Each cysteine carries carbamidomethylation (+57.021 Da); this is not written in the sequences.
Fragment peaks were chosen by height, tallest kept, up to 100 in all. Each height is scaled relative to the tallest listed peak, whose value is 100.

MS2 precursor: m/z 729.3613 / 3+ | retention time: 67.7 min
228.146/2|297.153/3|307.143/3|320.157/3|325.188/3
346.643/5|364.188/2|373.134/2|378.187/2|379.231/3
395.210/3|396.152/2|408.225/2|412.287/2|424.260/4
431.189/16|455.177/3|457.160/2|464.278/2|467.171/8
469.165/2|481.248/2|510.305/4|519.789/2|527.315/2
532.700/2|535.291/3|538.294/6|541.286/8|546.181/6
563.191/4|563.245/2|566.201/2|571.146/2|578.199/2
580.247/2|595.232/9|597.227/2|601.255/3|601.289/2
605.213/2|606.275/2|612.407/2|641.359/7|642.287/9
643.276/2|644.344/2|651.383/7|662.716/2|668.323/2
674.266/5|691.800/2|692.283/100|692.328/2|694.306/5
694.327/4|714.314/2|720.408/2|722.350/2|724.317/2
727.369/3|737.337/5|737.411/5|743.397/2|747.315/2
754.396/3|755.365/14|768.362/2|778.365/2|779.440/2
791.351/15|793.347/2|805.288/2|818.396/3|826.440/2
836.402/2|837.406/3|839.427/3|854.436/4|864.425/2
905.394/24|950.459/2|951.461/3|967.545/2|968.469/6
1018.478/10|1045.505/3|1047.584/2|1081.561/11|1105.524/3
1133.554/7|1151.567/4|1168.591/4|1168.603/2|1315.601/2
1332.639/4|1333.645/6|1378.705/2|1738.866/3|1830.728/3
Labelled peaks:
* 307.143 = y2
* 467.171 = y3
* 595.232 = y4
* 692.283 = y5
* 346.643 = y5²⁺
* 791.351 = y6
* 905.394 = y7
* 1018.478 = y8
* 1105.524 = y9
* 1332.639 = y11
* 431.189 = b4
* 642.287 = b6
* 755.365 = b7
* 854.436 = b8
* 968.469 = b9
* 1081.561 = b10
* 1168.591 = b11
* 578.199 = y4-NH3
* 601.289 = y10-NH3²⁺
* 1315.601 = y11-NH3
* 1738.866 = y15-NH3
* 837.406 = b8-NH3
* 950.459 = b9-H2O
* 951.461 = b9-NH3
* 1151.567 = b11-NH3
* 1378.705 = b13-NH3
* 727.369 = a7
* 826.440 = a8
* 325.188 = PNL internal
* 538.294 = PNLVN internal
* 546.181 = PQCC internal
* 651.383 = PNLVNL internal
* 1333.645 = y11 13C
Peptide matches: {"TSNQPNLVNLSLNVPQCCK": 0.99}
Error: +0.0 ppm | Matched intensity: 63% | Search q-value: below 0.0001 | Residues whose order the peaks leave open: T1-Q4, P5-N6, C18-K19

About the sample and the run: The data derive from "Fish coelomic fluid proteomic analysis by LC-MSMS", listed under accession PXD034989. The peptides result from digestion with trypsin. Instrument of acquisition: timsTOF Pro.